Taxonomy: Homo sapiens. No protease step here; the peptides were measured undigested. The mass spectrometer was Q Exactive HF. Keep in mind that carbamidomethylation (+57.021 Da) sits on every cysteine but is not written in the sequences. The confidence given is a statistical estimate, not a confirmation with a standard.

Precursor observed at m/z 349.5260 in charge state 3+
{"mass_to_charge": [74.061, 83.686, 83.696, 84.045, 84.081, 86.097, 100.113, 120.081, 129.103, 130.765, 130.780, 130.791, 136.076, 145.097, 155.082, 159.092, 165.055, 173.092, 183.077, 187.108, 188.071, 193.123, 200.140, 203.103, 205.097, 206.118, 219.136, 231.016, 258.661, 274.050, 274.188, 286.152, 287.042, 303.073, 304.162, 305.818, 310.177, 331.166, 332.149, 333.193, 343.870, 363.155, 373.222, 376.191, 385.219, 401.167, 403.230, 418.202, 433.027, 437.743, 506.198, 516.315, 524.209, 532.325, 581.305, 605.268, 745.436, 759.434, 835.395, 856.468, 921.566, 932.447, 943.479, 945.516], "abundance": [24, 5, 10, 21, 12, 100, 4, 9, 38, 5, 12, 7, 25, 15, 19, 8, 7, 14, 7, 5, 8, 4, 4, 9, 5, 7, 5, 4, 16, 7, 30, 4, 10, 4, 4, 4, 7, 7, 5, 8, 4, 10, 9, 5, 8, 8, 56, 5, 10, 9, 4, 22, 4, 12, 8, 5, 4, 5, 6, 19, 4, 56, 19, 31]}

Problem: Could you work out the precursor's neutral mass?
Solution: M = (m/z − 1.00728) × 3 = 1045.556 Da.

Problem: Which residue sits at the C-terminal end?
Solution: Residue: tryptophan (W).

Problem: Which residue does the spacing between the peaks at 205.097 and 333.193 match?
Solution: Gap: 128.096 | Match: lysine (K) | Residue mass: 128.095

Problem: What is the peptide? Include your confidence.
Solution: TAENVAKKW (prob. 99%)

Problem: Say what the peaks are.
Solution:
- a1, 74.061
- E-H2O immonium, 84.045
- K-NH3 immonium, 84.081
- a2, 145.097
- b2-H2O, 155.082
- W immonium, 159.092
- b2, 173.092
- y1, 205.097
- y2, 333.193
- y6++, 373.222
- y7++, 437.743
- y4, 532.325
- y6, 745.436
- y7-H2O, 856.468
- y8, 945.516

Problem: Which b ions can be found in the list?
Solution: b2.